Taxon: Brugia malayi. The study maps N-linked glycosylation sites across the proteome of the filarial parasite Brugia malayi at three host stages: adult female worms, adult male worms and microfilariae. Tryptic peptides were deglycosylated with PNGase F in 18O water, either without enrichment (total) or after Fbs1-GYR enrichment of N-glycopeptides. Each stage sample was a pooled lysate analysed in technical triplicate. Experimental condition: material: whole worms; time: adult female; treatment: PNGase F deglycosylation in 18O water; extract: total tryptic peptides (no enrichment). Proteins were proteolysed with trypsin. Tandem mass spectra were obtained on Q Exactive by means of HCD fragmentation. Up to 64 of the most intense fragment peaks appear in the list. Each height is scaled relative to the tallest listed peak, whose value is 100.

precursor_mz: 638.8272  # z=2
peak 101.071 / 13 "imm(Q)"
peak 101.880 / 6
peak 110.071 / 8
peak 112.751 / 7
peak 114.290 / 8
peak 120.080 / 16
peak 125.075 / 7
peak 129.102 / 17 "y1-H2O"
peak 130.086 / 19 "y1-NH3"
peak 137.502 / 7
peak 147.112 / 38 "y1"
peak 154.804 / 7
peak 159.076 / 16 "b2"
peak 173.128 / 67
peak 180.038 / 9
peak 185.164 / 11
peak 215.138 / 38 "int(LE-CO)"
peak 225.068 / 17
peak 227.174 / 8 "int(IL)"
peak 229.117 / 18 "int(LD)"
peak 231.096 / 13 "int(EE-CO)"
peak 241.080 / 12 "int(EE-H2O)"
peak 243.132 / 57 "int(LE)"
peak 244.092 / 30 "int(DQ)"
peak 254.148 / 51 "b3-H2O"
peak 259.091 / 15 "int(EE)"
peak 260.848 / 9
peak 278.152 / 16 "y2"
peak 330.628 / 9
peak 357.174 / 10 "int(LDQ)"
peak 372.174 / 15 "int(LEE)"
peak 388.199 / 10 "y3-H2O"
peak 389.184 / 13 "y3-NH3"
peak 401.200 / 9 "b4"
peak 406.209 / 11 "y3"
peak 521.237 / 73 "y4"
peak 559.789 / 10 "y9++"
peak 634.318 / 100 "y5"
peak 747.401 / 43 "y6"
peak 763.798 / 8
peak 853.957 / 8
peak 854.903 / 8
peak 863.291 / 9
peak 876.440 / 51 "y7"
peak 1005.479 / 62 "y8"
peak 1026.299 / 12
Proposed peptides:
- ASLEEILDQMK (99%)
PTMs: none | Precursor error: +1.4 ppm | Bonds covered: 9 of 10